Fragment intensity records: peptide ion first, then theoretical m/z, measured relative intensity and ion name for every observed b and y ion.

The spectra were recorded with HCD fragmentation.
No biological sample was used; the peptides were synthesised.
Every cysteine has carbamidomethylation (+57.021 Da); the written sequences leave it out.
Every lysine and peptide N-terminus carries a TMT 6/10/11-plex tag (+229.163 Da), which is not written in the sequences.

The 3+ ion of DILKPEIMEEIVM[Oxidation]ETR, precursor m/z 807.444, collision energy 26
  1492.702/240 y12
  1266.607/170 y10
  1153.523/140 y9
  1123.607/140 b15++
  1073.083/640 b14++
  1038.568/160 y15++
  1022.482/80 y8
  1008.562/190 b13++
  982.026/100 y14++
  935.044/400 b12++
  928.623/100 b4
  925.484/90 y13++
  893.440/150 y7
  885.510/350 b11++
  828.968/450 b10++
  764.446/380 b9++
  699.925/280 b8++
  651.313/50 y5
  634.405/290 b7++
  577.863/730 b6++
  571.365/80 b3
  552.245/80 y4
  464.815/1000 b4++
  458.281/100 b2
  345.197/170 b1
  276.167/690 y2
  175.119/130 y1

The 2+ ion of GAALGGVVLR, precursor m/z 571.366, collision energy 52
  855.541/10 y9
  784.504/20 y8
  755.461/100 b7
  713.467/40 y7
  656.393/930 b6
  600.383/180 y6
  599.371/500 b5
  543.361/70 y5
  542.350/270 b4
  486.340/20 y4
  429.266/920 b3
  428.274/50 y9++
  387.271/50 y3
  358.229/550 b2
  357.237/100 y7++
  300.695/20 y6++
  288.203/130 y2
  287.192/340 b1
  175.119/1000 y1

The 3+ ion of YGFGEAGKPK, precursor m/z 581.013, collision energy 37
  1144.709/50 y7
  958.645/40 y5
  911.446/70 b7
  887.608/70 y4
  854.425/110 b6
  783.387/340 b5
  683.382/30 b9++
  674.903/660 y9++
  654.345/80 b4
  646.392/150 y8++
  634.856/530 b8++
  597.323/140 b3
  572.858/190 y7++
  479.826/330 y5++
  473.328/1000 y2
  450.255/160 b2
  444.308/180 y4++
  415.797/60 y3++
  393.234/280 b1
  376.276/260 y1

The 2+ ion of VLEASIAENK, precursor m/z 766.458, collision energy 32
  1203.678/540 y9
  1156.641/100 b9
  1090.594/330 y8
  1042.598/270 b8
  961.552/460 y7
  913.556/280 b7
  890.514/390 y6
  842.518/280 b6
  803.482/230 y5
  729.434/510 b5
  690.398/640 y4
  642.402/410 b4
  619.361/300 y3
  602.343/10 y9++
  571.365/750 b3
  490.319/520 y2
  442.323/470 b2
  376.276/320 y1
  329.239/1000 b1

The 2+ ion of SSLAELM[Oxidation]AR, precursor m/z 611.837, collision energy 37
  1048.555/40 b8
  977.518/60 b7
  906.471/30 y8
  830.482/400 b6
  819.439/20 y7
  717.398/1000 b5
  706.355/20 y6
  635.318/10 y5
  588.355/350 b4
  517.318/210 b3
  506.276/60 y4
  404.234/140 b2
  393.191/10 y3
  317.202/170 b1
  246.156/140 y2
  175.119/530 y1

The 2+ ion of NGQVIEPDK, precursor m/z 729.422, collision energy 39
  1114.631/60 y8
  1082.568/160 b8
  929.551/90 y6
  870.488/560 b6
  830.482/220 y5
  741.446/420 b5
  717.398/280 y4
  628.362/660 b4
  588.355/1000 y3
  529.293/740 b3
  491.303/60 y2
  401.235/170 b2
  376.276/960 y1
  344.213/280 b1

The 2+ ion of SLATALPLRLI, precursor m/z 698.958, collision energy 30
  1080.714/140 y10
  996.629/40 b8
  967.630/290 y9
  896.593/270 y8
  795.545/140 y7
  786.492/980 b6
  724.508/160 y6
  673.408/490 b5
  633.411/330 b10++
  611.424/400 y5
  602.371/200 b4
  576.869/1000 b9++
  501.323/370 b3
  430.286/460 b2
  401.287/50 y3
  317.202/450 b1
  245.186/110 y2

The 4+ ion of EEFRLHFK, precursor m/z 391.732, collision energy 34
  904.509/40 b5
  791.425/10 b4
  660.403/30 y3
  635.324/120 b3
  603.353/50 y7++
  538.832/40 y6++
  523.344/430 y2
  521.288/310 b6++
  488.255/300 b2
  465.298/20 y5++
  452.758/110 b5++
  396.216/910 b4++
  376.276/1000 y1
  359.557/40 y6+++
  359.213/200 b1
  347.861/10 b6+++
  330.705/60 y3++
  262.176/30 y2++

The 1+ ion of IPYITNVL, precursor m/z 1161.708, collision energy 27
  1030.613/580 b7
  931.545/370 b6
  819.461/830 y7
  817.502/270 b5
  716.454/580 b4
  603.370/290 b3
  559.345/20 y5
  446.261/50 y4
  440.307/50 b2
  343.254/1000 b1
  231.170/10 y2

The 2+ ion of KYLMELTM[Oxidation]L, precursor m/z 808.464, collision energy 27
  1337.790/130 b7
  1236.743/230 b6
  1123.659/160 b5
  994.616/110 b4
  863.576/70 b3
  753.352/10 y6
  750.491/30 b2
  742.917/970 b8++
  669.399/1000 b7++
  622.312/30 y5
  618.875/570 b6++
  587.428/70 b1
  562.333/310 b5++
  497.812/80 b4++
  493.269/60 y4
  380.185/270 y3
  279.137/320 y2

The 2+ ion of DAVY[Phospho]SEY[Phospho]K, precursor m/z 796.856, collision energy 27
  1248.515/430 y7
  1217.437/90 b7
  1177.478/190 y6
  1078.410/240 y5
  974.407/140 b6
  845.364/50 b5
  835.380/300 y4
  758.332/300 b4
  619.305/190 y2
  515.303/450 b3
  416.234/400 b2
  376.276/200 y1
  345.197/1000 b1

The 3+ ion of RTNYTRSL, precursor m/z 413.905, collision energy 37
  854.437/147 y7
  753.389/118 y6
  639.346/500 y5
  487.319/147 b2
  476.283/1000 y4
  433.240/382 b5++
  382.716/206 b4++
  375.235/529 y3
  301.185/265 b3++
  244.163/88 b2++
  219.134/294 y2
  193.639/235 b1++
  132.102/353 y1